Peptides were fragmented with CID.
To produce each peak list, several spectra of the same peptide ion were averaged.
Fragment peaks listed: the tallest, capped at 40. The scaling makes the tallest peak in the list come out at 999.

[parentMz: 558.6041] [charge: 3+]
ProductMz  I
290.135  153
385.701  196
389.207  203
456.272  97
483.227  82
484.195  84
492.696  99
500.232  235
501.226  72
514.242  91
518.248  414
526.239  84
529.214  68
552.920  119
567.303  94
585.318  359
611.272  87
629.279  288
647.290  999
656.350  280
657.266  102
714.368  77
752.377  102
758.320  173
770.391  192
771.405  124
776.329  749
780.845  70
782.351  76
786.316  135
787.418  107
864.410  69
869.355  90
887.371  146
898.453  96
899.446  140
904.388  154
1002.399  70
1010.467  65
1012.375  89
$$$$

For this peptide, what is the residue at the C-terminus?
R (arginine).

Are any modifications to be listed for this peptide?
The answer is no.

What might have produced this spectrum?
LKDVEANQEEEVDR, very strong, 99%

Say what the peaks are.
y(2) (290.14), b(7)++ (385.70), y(3) (389.21), b(4) (456.27), y(4)-H2O (500.23), y(4)-NH3 (501.23), b(9)++ (514.24), y(4) (518.25), parent-NH3+++ (552.92), b(5)-H2O (567.30), b(5) (585.32), y(5)-H2O (629.28), y(5) (647.29), b(6) (656.35), b(7)-H2O (752.38), y(6)-H2O (758.32), b(7) (770.39), b(7) isotope (771.41), y(6) (776.33), y(13)++ (780.85), y(7)-NH3 (887.37), b(8) (898.45), y(7) (904.39), b(9)-NH3 (1010.47)

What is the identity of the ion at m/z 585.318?
The ion b(5) gives the peak at m/z 585.318; it corresponds to the first 5 residues (LKDVE), charge 1+.

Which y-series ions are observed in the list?
y2, y3, y4, y5, y6, y7 and y13.

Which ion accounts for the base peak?
The ion y(5) accounts for m/z 647.290: the last 5 residues (EEVDR), charge 1+.